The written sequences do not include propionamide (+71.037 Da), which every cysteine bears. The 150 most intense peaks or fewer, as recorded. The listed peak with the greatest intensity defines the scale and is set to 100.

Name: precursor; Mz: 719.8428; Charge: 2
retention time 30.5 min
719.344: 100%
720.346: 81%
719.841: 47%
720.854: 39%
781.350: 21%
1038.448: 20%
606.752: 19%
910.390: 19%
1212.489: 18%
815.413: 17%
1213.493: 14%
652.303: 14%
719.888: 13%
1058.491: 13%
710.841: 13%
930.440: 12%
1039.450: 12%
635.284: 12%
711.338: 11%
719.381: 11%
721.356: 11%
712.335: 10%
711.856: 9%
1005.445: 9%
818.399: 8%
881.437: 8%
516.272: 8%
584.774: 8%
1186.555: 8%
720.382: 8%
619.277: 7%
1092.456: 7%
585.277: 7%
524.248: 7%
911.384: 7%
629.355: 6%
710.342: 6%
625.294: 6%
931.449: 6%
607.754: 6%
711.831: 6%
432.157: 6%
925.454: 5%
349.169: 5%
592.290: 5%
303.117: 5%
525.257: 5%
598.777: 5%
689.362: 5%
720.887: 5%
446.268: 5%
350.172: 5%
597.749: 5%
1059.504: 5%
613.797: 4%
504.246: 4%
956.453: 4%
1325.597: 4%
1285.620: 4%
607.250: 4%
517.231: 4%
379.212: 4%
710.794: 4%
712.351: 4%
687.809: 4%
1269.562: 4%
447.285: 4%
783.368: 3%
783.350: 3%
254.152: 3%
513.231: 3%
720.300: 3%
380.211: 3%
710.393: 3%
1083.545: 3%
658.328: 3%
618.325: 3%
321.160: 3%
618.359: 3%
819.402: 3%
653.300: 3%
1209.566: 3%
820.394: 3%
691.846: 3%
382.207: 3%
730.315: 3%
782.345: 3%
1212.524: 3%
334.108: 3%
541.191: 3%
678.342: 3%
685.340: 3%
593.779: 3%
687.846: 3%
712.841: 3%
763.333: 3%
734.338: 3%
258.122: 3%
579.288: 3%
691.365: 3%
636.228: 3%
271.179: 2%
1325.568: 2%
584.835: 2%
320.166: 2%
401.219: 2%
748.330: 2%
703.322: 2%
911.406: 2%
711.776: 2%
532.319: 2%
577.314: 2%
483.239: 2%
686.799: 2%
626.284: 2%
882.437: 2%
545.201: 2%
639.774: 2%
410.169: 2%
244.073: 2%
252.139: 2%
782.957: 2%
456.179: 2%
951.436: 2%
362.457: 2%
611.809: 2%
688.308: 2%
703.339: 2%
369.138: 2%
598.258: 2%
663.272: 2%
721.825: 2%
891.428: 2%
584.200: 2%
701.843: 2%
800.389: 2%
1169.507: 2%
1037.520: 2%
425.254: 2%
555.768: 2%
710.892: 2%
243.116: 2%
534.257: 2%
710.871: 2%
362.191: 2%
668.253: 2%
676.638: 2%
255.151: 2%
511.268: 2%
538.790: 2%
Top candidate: ILCQEEQDAYR (confidence 0.99)
Molecular formula: C60H95N17O22S | Calculated monoisotopic mass: 1437.6558 Da | Error: +10.6 ppm | Bonds covered: 7 of 10 | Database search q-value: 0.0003 | From protein: Lys-63-specific deubiquitinase BRCC36 (BRCC3, P46736) | Neutral mass: 1437.671 Da | Residues the ladder does not order: D8-R11
Identified fragments:
mz,ion
321.16,y2-NH3
401.22,b3
432.16,internal-CQE
511.27,b4-H2O
524.25,y4
597.75,y9-H2O 2+
606.75,y9 2+
607.25,y9 2+ iso1
607.75,y9 2+ iso2
635.28,y5-NH3
652.30,y5
658.33,b5
710.84,precursor-H2O 2+
711.34,precursor-H2O 2+ iso1
763.33,y6-H2O
781.35,y6
910.39,y7
1038.45,y8
1039.45,y8 iso1
1212.49,y9
1213.49,y9 iso1
1325.57,y10

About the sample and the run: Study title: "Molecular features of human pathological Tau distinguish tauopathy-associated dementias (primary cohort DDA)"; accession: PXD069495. The sample derives from Homo sapiens. Conditions of this sample: material: cerebral cortex; clinical group: chronic traumatic encephalopathy; extract: sarkosyl-insoluble fraction. Digestion protease: trypsin. The mass spectrometer used for acquisition was timsTOF Pro.